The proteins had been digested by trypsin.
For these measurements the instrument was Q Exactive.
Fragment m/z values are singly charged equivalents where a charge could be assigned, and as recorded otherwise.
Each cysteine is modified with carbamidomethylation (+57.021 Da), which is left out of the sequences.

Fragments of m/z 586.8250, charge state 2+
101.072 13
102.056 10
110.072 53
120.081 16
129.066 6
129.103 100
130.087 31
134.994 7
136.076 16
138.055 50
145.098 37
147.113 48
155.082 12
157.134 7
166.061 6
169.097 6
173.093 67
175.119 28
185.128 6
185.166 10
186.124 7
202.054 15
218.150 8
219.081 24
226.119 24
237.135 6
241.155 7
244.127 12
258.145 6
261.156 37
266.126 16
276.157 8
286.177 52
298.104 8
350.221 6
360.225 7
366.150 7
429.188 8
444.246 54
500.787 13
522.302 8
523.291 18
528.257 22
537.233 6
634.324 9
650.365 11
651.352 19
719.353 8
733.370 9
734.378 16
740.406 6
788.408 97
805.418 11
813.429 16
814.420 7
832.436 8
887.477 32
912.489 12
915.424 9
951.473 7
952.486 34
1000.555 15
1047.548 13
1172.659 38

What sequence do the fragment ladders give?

Neutral precursor mass: 1171.635 Da, from m/z 586.8250 at charge 2+.

y ladder from the C-terminus, baseline water + proton = 19.018:
y1 147.113: +128.095 = K
y2 261.156: +114.043 = N
y3 360.225: +99.069 = V
y4 523.291: +163.066 = Y
y5 651.352: +128.061 = Q
y6 788.408: +137.056 = H
y7 887.477: +99.069 = V
y8 1000.555: +113.078 = L/I
Step from the last y ion to MH+: 172.09 = a gap, perhaps A + T

b ladder, read from the N-terminal end, beginning with a proton (1.007):
b2 173.093: +172.086 = a gap, perhaps A + T
b3 286.177: +113.084 = L/I
b5 522.302: +236.125 = a gap, perhaps H + V
b6 650.365: +128.063 = Q
b7 813.429: +163.064 = Y
b8 912.489: +99.060 = V
Subtracting water and the last b ion from MH+: 242.14 = a gap, perhaps E + L/I, or K + N

Reading, N- to C-terminus: (172.086 Da)LVHQYVNK (unresolved stretches are given as masses). L = Leu or Ile.

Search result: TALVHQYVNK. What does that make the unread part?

The gap of 172.086 is TA, calculated 172.085.
Calculated mass 1171.635 Da; observed 1171.635 Da.

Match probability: 0.99
Ion assignments: imm. Q (101.072), imm. H (110.072), y1-18 (129.103), y1-17 (130.087), imm. Y (136.076), a2 (145.098), y1 (147.113), b2-18 (155.082), int AL-28 (157.134), b2 (173.093), int AL (185.128), int VH (237.135), y2-17 (244.127), y2 (261.156), int HQ (266.126), b3 (286.177), int LVH (350.221), y3 (360.225), int HQY (429.188), y7(2+) (444.246), y8(2+) (500.787), b5 (522.302), y4 (523.291), int VHQY (528.257), y5-17 (634.324), b6 (650.365), y5 (651.352), y6 (788.408), b7 (813.429), y7 (887.477), b8 (912.489), y8 (1000.555)